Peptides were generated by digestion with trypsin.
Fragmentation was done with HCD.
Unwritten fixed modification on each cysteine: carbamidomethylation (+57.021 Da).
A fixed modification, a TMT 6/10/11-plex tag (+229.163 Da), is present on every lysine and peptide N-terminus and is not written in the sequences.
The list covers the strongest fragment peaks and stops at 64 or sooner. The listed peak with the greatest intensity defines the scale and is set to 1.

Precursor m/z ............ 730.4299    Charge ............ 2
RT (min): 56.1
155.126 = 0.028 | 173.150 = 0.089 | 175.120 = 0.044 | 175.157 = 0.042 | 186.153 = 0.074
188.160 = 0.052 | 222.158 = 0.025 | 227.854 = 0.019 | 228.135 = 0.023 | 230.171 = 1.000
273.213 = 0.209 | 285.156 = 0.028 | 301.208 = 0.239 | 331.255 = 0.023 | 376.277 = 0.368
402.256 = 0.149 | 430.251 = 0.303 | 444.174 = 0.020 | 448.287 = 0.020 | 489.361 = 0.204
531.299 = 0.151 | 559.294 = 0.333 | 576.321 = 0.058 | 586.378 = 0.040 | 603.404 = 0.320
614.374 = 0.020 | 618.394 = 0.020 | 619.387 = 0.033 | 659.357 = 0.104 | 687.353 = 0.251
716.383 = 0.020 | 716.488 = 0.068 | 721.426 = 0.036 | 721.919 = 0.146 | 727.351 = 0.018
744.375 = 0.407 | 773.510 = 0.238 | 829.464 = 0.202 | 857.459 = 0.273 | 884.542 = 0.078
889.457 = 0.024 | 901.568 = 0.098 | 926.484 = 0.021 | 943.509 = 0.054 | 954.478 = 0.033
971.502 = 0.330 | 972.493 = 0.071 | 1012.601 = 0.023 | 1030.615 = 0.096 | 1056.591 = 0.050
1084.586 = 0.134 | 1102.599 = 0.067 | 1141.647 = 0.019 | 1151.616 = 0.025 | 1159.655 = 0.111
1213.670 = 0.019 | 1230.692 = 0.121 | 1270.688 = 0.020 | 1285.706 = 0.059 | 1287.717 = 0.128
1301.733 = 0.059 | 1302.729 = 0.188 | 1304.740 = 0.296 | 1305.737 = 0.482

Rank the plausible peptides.
AEEQGINLK
Probability: 0.99
Other contenders: none in contention

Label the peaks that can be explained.
y1 = 376.277; y2 = 489.361; y3 = 603.404; y4 = 716.488; y5 = 773.510; y6 = 901.568; y7 = 1030.615; y8 = 1159.655; b1 = 301.208; b2 = 430.251; b3 = 559.294; b4 = 687.353; b5 = 744.375; b6 = 857.459; b7 = 971.502; b8 = 1084.586; y3-NH3 = 586.378; y6-NH3 = 884.542; y7-H2O = 1012.601; y8-H2O = 1141.647; b5-NH3 = 727.351; b7-NH3 = 954.478; a1 = 273.213; a2 = 402.256; a3 = 531.299; a4 = 659.357; a5 = 716.383; a6 = 829.464; a7 = 943.509; a8 = 1056.591; prec-H2O(2+) = 721.426; prec-NH3(2+) = 721.919; IN internal = 228.135; GIN internal = 285.156; EEQG internal = 444.174; tag ion = 230.171

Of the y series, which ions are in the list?
y1, y2, y3, y4, y5, y6, y7 and y8.